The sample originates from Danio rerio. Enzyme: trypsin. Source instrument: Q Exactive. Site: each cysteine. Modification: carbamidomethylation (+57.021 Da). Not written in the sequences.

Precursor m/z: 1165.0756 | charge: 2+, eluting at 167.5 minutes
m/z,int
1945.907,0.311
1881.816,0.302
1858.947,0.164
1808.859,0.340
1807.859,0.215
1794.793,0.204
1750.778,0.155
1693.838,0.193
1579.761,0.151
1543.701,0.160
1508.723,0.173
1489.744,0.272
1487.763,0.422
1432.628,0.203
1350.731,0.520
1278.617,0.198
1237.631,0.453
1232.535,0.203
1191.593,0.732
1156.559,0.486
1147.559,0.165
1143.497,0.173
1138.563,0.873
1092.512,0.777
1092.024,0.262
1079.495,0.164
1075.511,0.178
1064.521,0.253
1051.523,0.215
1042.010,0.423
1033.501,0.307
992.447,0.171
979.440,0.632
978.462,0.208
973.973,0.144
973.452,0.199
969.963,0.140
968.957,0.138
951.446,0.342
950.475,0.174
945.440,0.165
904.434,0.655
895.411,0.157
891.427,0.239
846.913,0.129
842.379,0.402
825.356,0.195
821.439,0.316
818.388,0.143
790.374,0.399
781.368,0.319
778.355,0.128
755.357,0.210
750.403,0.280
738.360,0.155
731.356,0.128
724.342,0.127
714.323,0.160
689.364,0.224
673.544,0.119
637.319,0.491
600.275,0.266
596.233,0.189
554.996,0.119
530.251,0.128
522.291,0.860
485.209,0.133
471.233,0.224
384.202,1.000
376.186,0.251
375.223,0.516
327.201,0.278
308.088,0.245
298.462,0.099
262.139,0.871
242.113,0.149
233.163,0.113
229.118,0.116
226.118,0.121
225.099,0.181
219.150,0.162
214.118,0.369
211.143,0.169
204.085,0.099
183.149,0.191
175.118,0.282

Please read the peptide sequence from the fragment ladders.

The precursor, m/z 1165.0756 with charge state 2+, has neutral mass 2328.137 Da.

y series read C-terminus first; origin at water plus a proton (19.018):
y2 262.139: +243.121 = possibly D + K, or R + S
y3 375.223: +113.084 = L/I
y4 522.291: +147.068 = F
y5 637.319: +115.028 = D
y6 750.403: +113.084 = L/I
y7 821.439: +71.036 = A
y8 950.475: +129.036 = E
y9 1051.523: +101.048 = T
y10 1138.563: +87.040 = S
y11 1237.631: +99.068 = V
y12 1350.731: +113.100 = L/I
The gap from the last y ion to the whole peptide (MH+) is 978.41, which corresponds to a stretch of undetermined residues

The b series goes from the N-terminus, and its starting value is a proton (1.007):
b? 384.202: +383.195 = a stretch of undetermined residues
b? 471.233: +87.031 = S
b? 600.275: +129.042 = E
b? 714.323: +114.048 = N
b? 842.379: +128.056 = Q
b? 979.440: +137.061 = H
b? 1092.512: +113.072 = L/I
b? 1191.593: +99.081 = V
b? 1278.617: +87.024 = S
b? 1508.723: +230.106 = possibly E + T, or M + V
b? 1579.761: +71.038 = A
b? 1807.859: +228.098 = possibly D + L/I, or E + V, or M + P, or N + N

Reading, N- to C-terminus: <383.195>SENQHLVSTEALDFL<243.121> (unresolved stretches are given as masses). I and L are not distinguished.

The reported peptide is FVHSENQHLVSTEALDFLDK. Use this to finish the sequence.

383.195 Da is FVH, whose residues add up to 383.196.
243.121 Da is DK, whose residues add up to 243.122.
Its calculated mass is 2328.139 Da, and the precursor gives 2328.137.

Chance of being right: 0.99
Annotation: {"384.202": "b3", "1138.563": "y10", "262.139": "y2", "522.291": "y4", "1092.512": "b9", "1191.593": "b10", "904.434": "b16²⁺", "979.440": "b8", "1350.731": "y12", "375.223": "y3", "637.319": "y5", "1156.559": "precursor-NH3²⁺", "1237.631": "y11", "1042.010": "y18²⁺", "1487.763": "y13", "842.379": "b7", "790.374": "b14²⁺", "951.446": "a8", "1808.859": "b16 iso1", "781.368": "b14-H2O²⁺", "821.439": "y7", "750.403": "y6", "600.275": "b5", "1092.024": "b19²⁺", "1064.521": "a9", "376.186": "int. LDF", "471.233": "b4", "1051.523": "y9", "1807.859": "b16", "1278.617": "b11", "825.356": "b7-NH3", "225.099": "int. HS", "1075.511": "b9-NH3", "950.475": "y8", "1508.723": "b13", "219.150": "a2", "714.323": "b6", "1579.761": "b14", "968.957": "b17-H2O²⁺", "846.913": "b15²⁺", "229.118": "int. LD"}